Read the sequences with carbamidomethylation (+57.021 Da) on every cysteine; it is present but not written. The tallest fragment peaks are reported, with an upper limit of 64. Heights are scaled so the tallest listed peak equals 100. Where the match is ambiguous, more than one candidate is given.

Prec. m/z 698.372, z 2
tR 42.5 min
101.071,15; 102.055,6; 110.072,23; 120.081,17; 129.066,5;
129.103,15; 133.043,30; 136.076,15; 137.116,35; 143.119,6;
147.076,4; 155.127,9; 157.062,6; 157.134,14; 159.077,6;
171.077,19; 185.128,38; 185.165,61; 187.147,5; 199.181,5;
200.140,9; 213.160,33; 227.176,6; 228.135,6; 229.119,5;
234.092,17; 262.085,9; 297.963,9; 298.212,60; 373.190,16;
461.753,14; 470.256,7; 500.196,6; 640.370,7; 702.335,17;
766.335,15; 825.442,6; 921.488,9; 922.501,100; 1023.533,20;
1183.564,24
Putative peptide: IVCTPGQGLGDLR[Label:13C(6)15N(4)], near certain, 99%
Modifications: a heavy SILAC label on R13; Chemical formula: C52[13C]6H100N14[15N]4O19S; Calculated monoisotopic mass: 1394.7216 Da; Share of listed intensity explained: 64%; Backbone bonds with an ion: 8 of 12; Protein: Transportin-3 (TNPO3, Q9Y5L0); Residues whose order the peaks leave open: I1-V2, G6-Q7, G8-L9, G10-D11
Fragment annotation: 185.128: y1; 298.212: y2; 470.256: y4; 640.370: y6; 825.442: y8; 922.501: y9; 461.753: y9++; 1023.533: y10; 1183.564: y11; 213.160: b2; 373.190: b3; 185.165: a2; 228.135: int GLG; 229.119: int DL; 234.092: int CT-CO; 262.085: int CT; 101.071: Imm-Q; 133.043: Imm-C(cam)

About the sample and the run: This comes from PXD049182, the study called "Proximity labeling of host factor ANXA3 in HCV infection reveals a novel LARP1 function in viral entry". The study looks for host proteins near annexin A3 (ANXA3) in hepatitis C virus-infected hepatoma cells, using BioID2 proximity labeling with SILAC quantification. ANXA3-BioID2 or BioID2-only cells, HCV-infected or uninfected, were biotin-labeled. Conditions of this sample: organism: Homo sapiens; hepatitis C virus; strain: Huh7.5; material: cell lysate streptavidin pull-down; extract: biotinylated proteins, streptavidin enrichment, in-gel trypsin digest. Peptides were produced with trypsin as the protease. Tandem mass spectra were obtained on Q Exactive by means of HCD fragmentation.